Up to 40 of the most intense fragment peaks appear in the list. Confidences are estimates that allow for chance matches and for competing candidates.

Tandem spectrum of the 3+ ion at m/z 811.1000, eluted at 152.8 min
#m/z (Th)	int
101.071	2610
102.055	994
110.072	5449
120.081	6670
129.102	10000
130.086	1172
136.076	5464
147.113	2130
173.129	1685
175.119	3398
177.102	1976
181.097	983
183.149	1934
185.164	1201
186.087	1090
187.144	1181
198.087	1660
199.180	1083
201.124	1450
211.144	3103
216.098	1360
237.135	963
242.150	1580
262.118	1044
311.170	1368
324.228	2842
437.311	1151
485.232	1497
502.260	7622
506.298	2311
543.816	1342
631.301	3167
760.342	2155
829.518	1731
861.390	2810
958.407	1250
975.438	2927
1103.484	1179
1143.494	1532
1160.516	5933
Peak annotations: 175.119: y1, 502.260: y4, 631.301: y5, 760.342: y6, 861.390: y7, 975.438: y8, 1103.484: y9, 1160.516: y10, 506.298: b4, 829.518: b7, 485.232: y4-NH3, 958.407: y8-NH3, 1143.494: y10-NH3, 187.144: a2, 173.129: internal SI-CO, 183.149: internal PL-CO, 186.087: internal GQ, 198.087: internal QS-H2O, 201.124: internal SI, 211.144: internal PL, 216.098: internal QS, 242.150: internal LQ, 324.228: internal PLL, 437.311: internal PLLL, 101.071: Q immonium, 102.055: E immonium, 136.076: Y immonium
Putative IDs: {"LTKYPLLLQSIGQNTEEPTER isolated at M+1": "85%", "something unlisted": "15%"}
Explained intensity: 65%; Source protein: Rho guanine nucleotide exchange factor 1 (ARHGEF1, Q92888); Observed mass: 2430.278 Da (M+1 peak); Residues whose order the peaks leave open: L1-Y4, P5-L7, L8-I11, P18-E20

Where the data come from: Sample source (organism): Homo sapiens. Sample details: material: peripheral blood mononuclear cells; treatment: inflammatory stimulation; extract: cytoplasmic protein fraction; method: Q Exactive, shotgun LC-MS/MS. The protease here was trypsin. Fragmentation technique: HCD.